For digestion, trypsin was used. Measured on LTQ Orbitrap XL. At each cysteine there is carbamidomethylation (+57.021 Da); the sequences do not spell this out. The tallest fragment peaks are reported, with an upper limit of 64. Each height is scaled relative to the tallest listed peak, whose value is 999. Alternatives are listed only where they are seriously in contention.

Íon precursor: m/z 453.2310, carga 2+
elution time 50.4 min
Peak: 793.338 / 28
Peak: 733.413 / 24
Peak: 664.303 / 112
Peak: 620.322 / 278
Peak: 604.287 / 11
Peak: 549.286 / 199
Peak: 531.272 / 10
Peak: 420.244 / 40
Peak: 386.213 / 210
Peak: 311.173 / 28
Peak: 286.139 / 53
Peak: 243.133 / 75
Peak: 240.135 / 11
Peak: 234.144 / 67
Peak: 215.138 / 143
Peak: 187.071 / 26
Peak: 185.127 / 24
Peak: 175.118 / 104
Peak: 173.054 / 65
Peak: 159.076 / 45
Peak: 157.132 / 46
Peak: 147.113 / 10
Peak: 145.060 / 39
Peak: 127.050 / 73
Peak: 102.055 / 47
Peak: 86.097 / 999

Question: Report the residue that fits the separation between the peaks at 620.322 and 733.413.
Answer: The gap amounts to 113.091; the matching residue is leucine or isoleucine (L/I) at residue mass 113.084.

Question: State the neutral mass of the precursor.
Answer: Computed: 904.447 Da. Method: (m/z − 1.00728) × 2.

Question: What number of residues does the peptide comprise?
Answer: It has 9 residues.

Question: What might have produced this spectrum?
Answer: GDLAESVSK
Confidence in the match: near certain

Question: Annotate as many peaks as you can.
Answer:
86.10,L/I immonium
102.06,E immonium
145.06,a2
147.11,y1
157.13,int LA-CO
173.05,b2
185.13,int LA
234.14,y2
286.14,b3
420.24,y4
531.27,y5-H2O
549.29,y5
620.32,y6
733.41,y7

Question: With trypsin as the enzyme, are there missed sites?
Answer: No missed cleavages.